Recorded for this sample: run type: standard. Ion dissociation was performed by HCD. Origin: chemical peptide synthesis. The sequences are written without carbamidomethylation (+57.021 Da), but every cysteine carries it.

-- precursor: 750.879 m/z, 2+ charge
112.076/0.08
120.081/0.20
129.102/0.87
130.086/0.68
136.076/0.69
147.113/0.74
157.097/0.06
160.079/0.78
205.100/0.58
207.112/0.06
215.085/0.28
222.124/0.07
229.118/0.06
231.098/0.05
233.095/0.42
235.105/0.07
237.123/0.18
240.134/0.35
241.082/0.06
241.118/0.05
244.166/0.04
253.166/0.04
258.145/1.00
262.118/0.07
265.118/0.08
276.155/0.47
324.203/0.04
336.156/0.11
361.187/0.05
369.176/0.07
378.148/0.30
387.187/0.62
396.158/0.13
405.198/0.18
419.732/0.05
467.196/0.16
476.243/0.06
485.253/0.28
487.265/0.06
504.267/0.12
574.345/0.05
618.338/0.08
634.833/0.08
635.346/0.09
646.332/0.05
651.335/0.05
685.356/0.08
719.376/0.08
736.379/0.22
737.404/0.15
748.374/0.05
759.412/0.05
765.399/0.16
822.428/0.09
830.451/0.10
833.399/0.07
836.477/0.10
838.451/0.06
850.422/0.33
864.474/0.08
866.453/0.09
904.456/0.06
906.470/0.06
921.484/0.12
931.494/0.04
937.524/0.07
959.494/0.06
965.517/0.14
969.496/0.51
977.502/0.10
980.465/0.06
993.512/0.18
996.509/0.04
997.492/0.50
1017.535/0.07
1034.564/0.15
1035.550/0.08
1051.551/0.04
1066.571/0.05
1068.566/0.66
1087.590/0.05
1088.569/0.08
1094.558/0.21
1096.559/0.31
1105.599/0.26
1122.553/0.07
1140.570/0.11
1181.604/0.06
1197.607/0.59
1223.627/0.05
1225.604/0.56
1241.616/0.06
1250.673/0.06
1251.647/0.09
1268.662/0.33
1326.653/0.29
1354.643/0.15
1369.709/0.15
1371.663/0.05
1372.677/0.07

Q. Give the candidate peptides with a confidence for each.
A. MTYALRNFVEEK, confident, 99%

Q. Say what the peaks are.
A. [(147.113, "y1 +K"), (276.155, "y2 +E"), (405.198, "y3 +E"), (504.267, "y4 +V"), (651.335, "y5 +F"), (921.484, "y7 +RN"), (1034.564, "y8 +L"), (1105.599, "y9 +A"), (1268.662, "y10 +Y"), (634.833, "y10^2"), (1369.709, "y11 +T"), (685.356, "y11^2"), (233.095, "b2 +MT"), (396.158, "b3 +Y"), (467.196, "b4 +A"), (736.379, "b6 +LR"), (850.422, "b7 +N"), (997.492, "b8 +F"), (1096.559, "b9 +V"), (1225.604, "b10 +E"), (1354.643, "b11 +E"), (129.102, "y1-18"), (130.086, "y1-17"), (258.145, "y2-18"), (387.187, "y3-18"), (904.456, "y7-17"), (1017.535, "y8-17"), (1087.590, "y9-18"), (1088.569, "y9-17"), (1251.647, "y10-17"), (215.085, "b2-18"), (378.148, "b3-18"), (833.399, "b7-17"), (980.465, "b8-17"), (205.100, "a2"), (822.428, "a7"), (969.496, "a8"), (1068.566, "a9"), (1197.607, "a10"), (1326.653, "a11"), (207.112, "int(YA-28)"), (229.118, "int(VE)"), (235.105, "int(YA)"), (237.123, "int(TY-28)"), (262.118, "int(NF)"), (265.118, "int(TY)"), (336.156, "int(TYA)"), (361.187, "int(NFV)"), (120.081, "Imm-F"), (136.076, "Imm-Y")]

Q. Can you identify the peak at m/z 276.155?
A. The peak at m/z 276.155 comes from y2, that is, the last 2 residues (EK), charge 1+.

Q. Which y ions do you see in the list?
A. y1, y2, y3, y4, y5, y7, y8, y9, y10 and y11.

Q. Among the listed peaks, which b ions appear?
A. b2, b3, b4, b6, b7, b8, b9, b10 and b11.

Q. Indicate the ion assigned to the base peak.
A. m/z 258.145 = y2-18; the last 2 residues (EK), charge 1+ after loss of water.